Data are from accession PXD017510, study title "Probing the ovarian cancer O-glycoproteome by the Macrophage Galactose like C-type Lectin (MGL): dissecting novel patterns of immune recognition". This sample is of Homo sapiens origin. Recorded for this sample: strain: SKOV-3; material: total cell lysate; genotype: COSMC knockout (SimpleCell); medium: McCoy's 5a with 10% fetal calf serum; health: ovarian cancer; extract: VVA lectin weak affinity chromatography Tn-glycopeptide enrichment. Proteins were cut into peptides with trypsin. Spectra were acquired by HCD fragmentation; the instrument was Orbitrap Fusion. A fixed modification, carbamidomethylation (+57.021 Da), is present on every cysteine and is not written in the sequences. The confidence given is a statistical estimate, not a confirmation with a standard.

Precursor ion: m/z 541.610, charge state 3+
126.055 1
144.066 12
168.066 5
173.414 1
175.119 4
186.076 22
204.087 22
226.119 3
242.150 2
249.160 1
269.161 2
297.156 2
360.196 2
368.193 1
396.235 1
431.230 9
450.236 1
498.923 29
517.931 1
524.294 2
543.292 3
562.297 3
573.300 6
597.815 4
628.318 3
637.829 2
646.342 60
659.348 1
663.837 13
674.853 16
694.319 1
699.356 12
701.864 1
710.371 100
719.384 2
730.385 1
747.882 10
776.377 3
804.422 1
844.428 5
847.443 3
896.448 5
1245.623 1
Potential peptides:
* AGPAARPPEPT[HexNAc]AER	speculative, 35%
* other	fair, 65%
What each peak is: 175.119 y1 | 226.119 b3 | 269.161 a4 | 297.156 b4 | 368.193 b5 | 498.923 y12+++ | 517.931 y13+++ | 524.294 b6 | 628.318 y9++ | 663.837 y10++ | 699.356 y11++ | 747.882 y12++ | 776.377 y5 | 847.443 b9